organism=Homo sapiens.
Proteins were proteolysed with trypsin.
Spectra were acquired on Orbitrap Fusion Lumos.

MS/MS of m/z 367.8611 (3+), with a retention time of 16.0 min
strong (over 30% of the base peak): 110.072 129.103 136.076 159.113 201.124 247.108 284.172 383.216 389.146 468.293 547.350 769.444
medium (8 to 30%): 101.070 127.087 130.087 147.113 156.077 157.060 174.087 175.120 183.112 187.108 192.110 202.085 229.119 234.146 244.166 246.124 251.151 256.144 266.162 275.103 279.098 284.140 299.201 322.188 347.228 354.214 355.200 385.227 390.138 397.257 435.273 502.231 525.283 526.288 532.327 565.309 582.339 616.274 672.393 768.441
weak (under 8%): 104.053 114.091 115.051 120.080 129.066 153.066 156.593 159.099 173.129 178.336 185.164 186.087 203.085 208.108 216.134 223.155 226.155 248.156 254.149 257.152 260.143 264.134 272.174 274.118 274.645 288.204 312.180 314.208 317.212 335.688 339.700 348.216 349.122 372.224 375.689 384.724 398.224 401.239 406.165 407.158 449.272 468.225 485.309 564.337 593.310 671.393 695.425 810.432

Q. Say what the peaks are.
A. 147.113: y1 | 284.172: y2 | 397.257: y3 | 468.293: y4 | 582.339: y5 | 695.425: y6 | 348.216: y6++ | 810.432: y7 | 407.158: b3 | 129.103: y1-H2O | 130.087: y1-NH3 | 266.162: y2-H2O | 565.309: y5-NH3 | 339.700: y6-NH3++ | 274.118: b2-H2O | 275.103: b2-NH3 | 389.146: b3-H2O | 502.231: b4-H2O | 616.274: b5-H2O | 101.070: a1 | 264.134: a2 | 322.188: internal ALH | 110.072: imm H | 136.076: imm Y

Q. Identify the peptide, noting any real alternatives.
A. QYDLNALHK
Conf.: 99%
Other possibilities: none

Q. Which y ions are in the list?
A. y1, y2, y3, y4, y5, y6 and y7.

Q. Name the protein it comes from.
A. Semenogelin-2 (SEMG2, Q02383), residues 84 to 92 (not unique: other genes encoding it, 1).